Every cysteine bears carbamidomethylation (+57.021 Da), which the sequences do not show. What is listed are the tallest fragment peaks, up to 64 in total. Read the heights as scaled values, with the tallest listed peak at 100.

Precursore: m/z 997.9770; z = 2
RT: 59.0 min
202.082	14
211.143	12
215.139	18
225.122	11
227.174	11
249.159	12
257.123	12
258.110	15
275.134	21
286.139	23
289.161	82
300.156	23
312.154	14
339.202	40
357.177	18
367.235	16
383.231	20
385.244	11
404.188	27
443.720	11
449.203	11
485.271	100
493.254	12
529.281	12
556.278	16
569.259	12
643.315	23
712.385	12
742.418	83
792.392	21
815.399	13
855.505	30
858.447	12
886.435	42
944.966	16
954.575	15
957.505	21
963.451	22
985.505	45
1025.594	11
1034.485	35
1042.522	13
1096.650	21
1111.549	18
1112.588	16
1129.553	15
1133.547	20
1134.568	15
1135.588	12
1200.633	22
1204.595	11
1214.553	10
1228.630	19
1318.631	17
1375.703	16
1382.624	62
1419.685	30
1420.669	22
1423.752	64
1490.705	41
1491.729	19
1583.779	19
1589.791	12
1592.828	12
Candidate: RGTGGVDTAAVGSVFDVSNAD (99%)
Modifications: none
Formula: C82H131N25O33
Precursor error: +2.7 ppm
Backbone bonds with an ion: 10 of 20
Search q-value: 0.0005
From protein: Creatine kinase M-type (CKM, P06732)
Position in protein: 320-340
Taxon: Homo sapiens
Measured neutral mass: 1993.939 Da
Residues the ladder does not order: R1-D7, T8-A9, S18-D21
Fragment annotation: {"b10++": 443.720, "b11++": 493.254, "b13-H2O++": 556.278, "b7": 643.315, "b9": 815.399, "a10": 858.447, "b10": 886.435, "a11": 957.505, "b11": 985.505, "b12": 1042.522, "b13-H2O": 1111.549, "b13": 1129.553, "a14": 1200.633, "b14": 1228.630, "b15": 1375.703, "b16": 1490.705, "b17": 1589.791}

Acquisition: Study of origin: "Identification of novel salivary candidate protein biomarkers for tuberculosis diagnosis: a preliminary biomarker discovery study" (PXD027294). Biological source: Homo sapiens. Digested with trypsin. Measured on Q Exactive (HCD).